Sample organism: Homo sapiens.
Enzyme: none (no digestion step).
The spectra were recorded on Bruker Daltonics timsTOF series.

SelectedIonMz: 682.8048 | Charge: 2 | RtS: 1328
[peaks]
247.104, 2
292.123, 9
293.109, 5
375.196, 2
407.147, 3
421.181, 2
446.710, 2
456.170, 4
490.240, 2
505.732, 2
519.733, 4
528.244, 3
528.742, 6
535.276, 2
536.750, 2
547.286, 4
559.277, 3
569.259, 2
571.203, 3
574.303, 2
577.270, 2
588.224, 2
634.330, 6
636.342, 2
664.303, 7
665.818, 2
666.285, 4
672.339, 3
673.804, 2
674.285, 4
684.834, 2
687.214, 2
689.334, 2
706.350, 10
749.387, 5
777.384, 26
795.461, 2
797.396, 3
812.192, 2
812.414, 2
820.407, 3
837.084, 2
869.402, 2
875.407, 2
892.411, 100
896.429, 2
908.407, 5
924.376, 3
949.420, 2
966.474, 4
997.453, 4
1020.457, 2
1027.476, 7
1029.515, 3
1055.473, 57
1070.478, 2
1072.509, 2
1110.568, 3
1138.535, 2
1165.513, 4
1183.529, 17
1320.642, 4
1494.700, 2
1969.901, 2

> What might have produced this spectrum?
GEFRSSIDYQY
Match confidence: confident, 99%

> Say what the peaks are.
  292.123 y2-H2O
  293.109 y2-NH3
  446.710 b8²⁺
  456.170 y3-NH3
  490.240 b4
  519.733 b9-NH3²⁺
  528.244 b9²⁺
  571.203 y4-NH3
  577.270 b5
  588.224 y4
  664.303 b6
  673.804 p-H2O²⁺
  674.285 p-NH3²⁺
  749.387 a7
  777.384 b7
  892.411 b8
  1027.476 a9
  1055.473 b9
  1165.513 b10-H2O
  1183.529 b10